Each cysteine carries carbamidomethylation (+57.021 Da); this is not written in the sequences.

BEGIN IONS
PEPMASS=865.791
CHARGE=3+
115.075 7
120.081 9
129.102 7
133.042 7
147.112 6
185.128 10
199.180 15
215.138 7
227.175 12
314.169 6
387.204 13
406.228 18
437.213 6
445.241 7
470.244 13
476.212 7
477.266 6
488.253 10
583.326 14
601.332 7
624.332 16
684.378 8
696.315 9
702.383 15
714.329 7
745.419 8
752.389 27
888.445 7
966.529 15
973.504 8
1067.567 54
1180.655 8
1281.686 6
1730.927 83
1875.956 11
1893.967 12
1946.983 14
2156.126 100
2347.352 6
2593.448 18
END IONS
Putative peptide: IICTITPASLDETLTTLQFASTAK 99%
Elemental formula: C114H191N27O39S
Calculated mass: 2594.3513 Da
Explained intensity: 52%
Organism: Mus musculus
Observed mass: 2594.351 Da
Identified fragments:
  120.081 immonium F
  129.102 y1-H2O
  133.042 immonium C(cam)
  147.112 y1
  199.180 a2
  215.138 internal TI
  227.175 b2
  387.204 b3
  406.228 y4
  470.244 b4-H2O
  476.212 internal CTIT
  477.266 y5
  488.253 b4
  583.326 b5-H2O
  601.332 b5
  624.332 y6
  684.378 b6-H2O
  702.383 b6
  752.389 y7
  966.529 y9
  1067.567 y10
  1180.655 y11
  1281.686 y12
  1875.956 y18-H2O
  1893.967 y18

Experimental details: Species in the dataset: Homo sapiens and Mus musculus. The sample: method: HCD, Orbitrap MS/MS peak list (MaxQuant). Protein digestion was performed with trypsin. Fragments with a clear isotope pattern were recalculated as singly charged ions.